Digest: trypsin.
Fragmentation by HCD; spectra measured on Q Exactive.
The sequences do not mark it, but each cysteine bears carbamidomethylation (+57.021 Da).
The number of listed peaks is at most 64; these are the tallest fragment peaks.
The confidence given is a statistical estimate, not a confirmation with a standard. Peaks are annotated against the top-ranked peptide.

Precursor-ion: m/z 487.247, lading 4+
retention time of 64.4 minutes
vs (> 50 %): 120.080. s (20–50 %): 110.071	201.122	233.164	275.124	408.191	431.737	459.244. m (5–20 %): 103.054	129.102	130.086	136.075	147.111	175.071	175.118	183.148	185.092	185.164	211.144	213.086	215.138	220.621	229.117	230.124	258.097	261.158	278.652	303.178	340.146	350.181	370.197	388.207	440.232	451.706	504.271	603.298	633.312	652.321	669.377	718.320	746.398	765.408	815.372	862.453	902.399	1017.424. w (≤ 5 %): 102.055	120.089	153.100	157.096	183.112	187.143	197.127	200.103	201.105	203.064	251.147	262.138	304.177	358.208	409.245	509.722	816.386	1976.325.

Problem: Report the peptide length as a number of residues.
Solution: Number of residues: 16.

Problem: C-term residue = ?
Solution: Arginine, i.e. R.

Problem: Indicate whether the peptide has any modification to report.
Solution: No modification to report.

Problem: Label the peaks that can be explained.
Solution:
* 175.118 = y(1)+ +R
* 303.178 = y(2)+ +Q
* 440.232 = y(3)+ +H
* 220.621 = y(3)++
* 603.298 = y(4)+ +Y
* 718.320 = y(5)+ +D
* 815.372 = y(6)+ +P
* 408.191 = y(6)++
* 902.399 = y(7)+ +S
* 451.706 = y(7)++
* 1017.424 = y(8)+ +D
* 275.124 = b(2)+ +HH
* 388.207 = b(3)+ +I
* 459.244 = b(4)+ +A
* 230.124 = b(4)++
* 278.652 = b(5)++ +P
* 669.377 = b(6)+ +L
* 370.197 = b(3)-H2O+
* 157.096 = internal SP-CO
* 175.071 = internal DS-CO
* 183.148 = internal PL-CO
* 185.092 = internal SP
* 201.122 = internal ID-CO
* 203.064 = internal DS
* 211.144 = internal PL
* 213.086 = internal PD
* 229.117 = internal ID
* 233.164 = internal LF-CO
* 251.147 = internal HI
* 261.158 = internal LF
* 358.208 = internal PLF
* 110.071 = H immonium
* 120.080 = F immonium
* 136.075 = Y immonium

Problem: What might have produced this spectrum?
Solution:
1. HHIAPLFIDSPDYHQR	secure

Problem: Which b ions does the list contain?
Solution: b2, b3, b4, b5 and b6.

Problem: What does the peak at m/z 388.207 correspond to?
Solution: At m/z 388.207: b(3)+, corresponding to the first 3 residues (HHI), charge 1+.